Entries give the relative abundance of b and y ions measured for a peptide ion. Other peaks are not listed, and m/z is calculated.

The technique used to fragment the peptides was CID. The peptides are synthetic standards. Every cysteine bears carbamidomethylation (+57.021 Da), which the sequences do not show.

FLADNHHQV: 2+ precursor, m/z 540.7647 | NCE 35
246.145 6 y2
261.160 35 b2
317.656 4 y5 2+
332.197 7 b3
375.170 4 y6 2+
383.204 12 y3
410.688 79 y7 2+
418.196 3 b7 2+
447.224 12 b4
467.230 36 y8 2+
482.225 59 b8 2+
520.263 8 y4
561.267 1 b5
634.306 20 y5
698.326 7 b6
749.333 28 y6
820.370 100 y7
835.385 27 b7
933.454 2 y8

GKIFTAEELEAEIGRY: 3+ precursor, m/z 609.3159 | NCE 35
182.081 3 y1
186.124 2 b2
299.208 4 b3
338.182 6 y2
354.687 22 y6 2+
395.204 66 y3
419.209 2 y7 2+
438.727 3 b8 2+
446.276 1 b4
475.751 6 y8 2+
495.269 16 b9 2+
508.288 48 y4
540.272 2 y9 2+
547.324 5 b5
559.790 47 b10 2+
595.309 27 b11 2+
618.361 5 b6
637.330 39 y5
659.830 54 b12 2+
690.836 5 y12 2+
708.367 49 y6
716.372 56 b13 2+
744.883 10 b14 2+
747.404 7 b7
764.370 1 y13 2+
820.912 4 y14 2+
822.933 100 b15 2+
837.410 22 y7
876.446 10 b8
950.494 2 y8
989.530 8 b9
1118.573 3 b10
1189.610 2 b11
1318.652 2 b12

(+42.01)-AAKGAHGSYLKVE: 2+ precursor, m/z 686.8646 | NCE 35
247.129 2 y2
313.187 2 b3
370.208 1 b4
375.224 7 y3
441.246 4 b5
443.214 5 b9 2+
488.308 2 y4
499.756 4 b10 2+
502.264 1 y9 2+
530.775 4 y10 2+
563.804 48 b11 2+
578.305 13 b6
594.822 5 y11 2+
613.338 100 b12 2+
630.341 5 y12 2+
635.326 3 b7
651.371 3 y5
722.358 3 b8
738.403 1 y6
795.425 8 y7
885.421 10 b9
932.484 7 y8
998.505 34 b10
1003.521 2 y9
1060.542 10 y10
1126.600 4 b11

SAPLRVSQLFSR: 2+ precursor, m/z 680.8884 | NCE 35
256.129 2 b3
262.151 8 y2
356.211 3 b7 2+
369.213 3 b4
409.219 13 y3
476.782 7 b9 2+
496.785 5 y8 2+
522.303 16 y4
525.314 14 b5
550.317 4 b10 2+
553.327 4 y9 2+
593.833 100 b11 2+
601.854 21 y10 2+
624.383 10 b6
637.372 11 y11 2+
650.362 13 y5
711.415 6 b7
737.394 46 y6
836.462 61 y7
839.473 17 b8
952.557 27 b9
992.564 2 y8
1099.626 25 b10
1105.648 1 y9
1186.658 30 b11

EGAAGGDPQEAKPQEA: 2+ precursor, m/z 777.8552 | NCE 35
258.108 3 b3
329.146 3 b4
386.167 1 b5
443.188 1 b6
444.209 44 y4
556.254 4 b12 2+
572.304 47 y5
604.781 2 b13 2+
649.305 3 y13 2+
668.810 18 b14 2+
684.823 32 y14 2+
713.334 3 y15 2+
733.331 60 b15 2+
983.406 66 b11
1111.501 100 b12
1112.522 44 y10
1208.554 4 b13
1336.613 7 b14
1368.639 4 y14

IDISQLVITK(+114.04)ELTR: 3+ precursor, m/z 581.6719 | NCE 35
175.119 2 y1
229.118 19 b2
276.167 13 y2
342.202 5 b3
380.719 5 y5 2+
389.251 7 y3
429.234 4 b4
431.243 20 y6 2+
487.785 34 y7 2+
518.293 13 y4
537.319 16 y8 2+
557.293 9 b5
593.861 7 y9 2+
613.361 1 b10 2+
657.891 16 y10 2+
670.377 6 b6
677.882 5 b11 2+
701.407 34 y11 2+
734.424 3 b12 2+
757.949 100 y12 2+
760.431 8 y5
769.445 9 b7
784.948 2 b13 2+
815.462 61 y13 2+
861.479 6 y6
882.529 5 b8
974.563 6 y7
1073.631 1 y8

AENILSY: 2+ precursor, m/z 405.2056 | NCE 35
182.081 38 y1
201.087 42 b2
269.113 1 y2
315.130 8 b3
382.197 6 y3
428.214 1 b4
609.324 100 y5
628.330 10 b6
738.367 2 y6

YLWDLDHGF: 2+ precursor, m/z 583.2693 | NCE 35
223.108 2 y2
277.155 27 b2
360.167 6 y3
445.196 14 y7 2+
463.234 8 b3
472.219 2 b7 2+
475.194 13 y4
500.730 2 b8 2+
501.738 3 y8 2+
588.278 2 y5
691.345 4 b5
703.305 21 y6
889.384 100 y7
943.431 4 b7
1002.468 2 y8

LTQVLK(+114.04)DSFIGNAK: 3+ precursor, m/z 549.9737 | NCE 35
215.139 23 b2
218.150 6 y2
251.653 4 y5 2+
325.187 19 y6 2+
332.193 7 y3
343.198 14 b3
368.703 35 y7 2+
389.214 79 y4
399.248 8 b6 2+
426.217 7 y8 2+
442.266 37 b4
456.761 14 b7 2+
500.277 15 b8 2+
502.298 95 y5
555.350 28 b5
573.811 38 b9 2+
603.828 100 y10 2+
630.353 22 b10 2+
649.367 50 y6
653.362 55 y11 2+
658.864 15 b11 2+
715.886 5 b12 2+
717.391 96 y12 2+
736.399 29 y7
751.404 9 b13 2+
767.915 40 y13 2+
797.488 8 b6
851.426 28 y8
912.515 4 b7
999.547 4 b8
1093.564 1 y9
1146.615 3 b9

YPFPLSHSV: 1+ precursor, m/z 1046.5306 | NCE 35
342.177 4 y3
408.192 2 b3
429.209 7 y4
542.293 2 y5
618.329 9 b5
639.346 100 y6
705.361 6 b6
786.414 36 y7
842.420 45 b7
883.467 13 y8
929.452 29 b8